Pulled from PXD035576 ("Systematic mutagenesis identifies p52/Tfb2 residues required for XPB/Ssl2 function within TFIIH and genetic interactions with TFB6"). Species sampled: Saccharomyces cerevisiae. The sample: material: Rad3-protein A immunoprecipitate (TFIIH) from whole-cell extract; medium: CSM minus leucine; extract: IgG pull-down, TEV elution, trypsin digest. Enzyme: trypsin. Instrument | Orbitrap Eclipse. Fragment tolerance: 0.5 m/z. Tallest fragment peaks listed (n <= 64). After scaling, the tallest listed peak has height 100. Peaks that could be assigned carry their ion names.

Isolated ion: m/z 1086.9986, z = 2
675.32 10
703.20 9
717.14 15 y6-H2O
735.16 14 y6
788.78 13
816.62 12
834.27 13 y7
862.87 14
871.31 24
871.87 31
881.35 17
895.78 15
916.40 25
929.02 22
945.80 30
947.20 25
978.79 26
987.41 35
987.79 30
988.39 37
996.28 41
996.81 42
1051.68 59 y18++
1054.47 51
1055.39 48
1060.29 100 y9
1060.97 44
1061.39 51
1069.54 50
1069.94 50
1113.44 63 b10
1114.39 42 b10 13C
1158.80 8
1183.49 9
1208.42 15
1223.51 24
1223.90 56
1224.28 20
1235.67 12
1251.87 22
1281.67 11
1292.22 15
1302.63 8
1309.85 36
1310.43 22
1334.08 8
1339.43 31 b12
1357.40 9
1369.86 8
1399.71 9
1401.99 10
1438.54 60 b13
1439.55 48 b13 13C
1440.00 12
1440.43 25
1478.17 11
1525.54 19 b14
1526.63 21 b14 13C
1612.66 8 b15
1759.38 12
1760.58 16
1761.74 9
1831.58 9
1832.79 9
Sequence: ALGTPTDRDWPEVSSFMTY - almost certain, 99%
Elemental formula: C97H141N23O32S | Precursor mass error: -0.3 ppm | Explained intensity: 30% | Bond coverage: 6 of 18 | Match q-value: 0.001 | Residues the ladder does not order: L2-W10, P11-E12, F16-Y19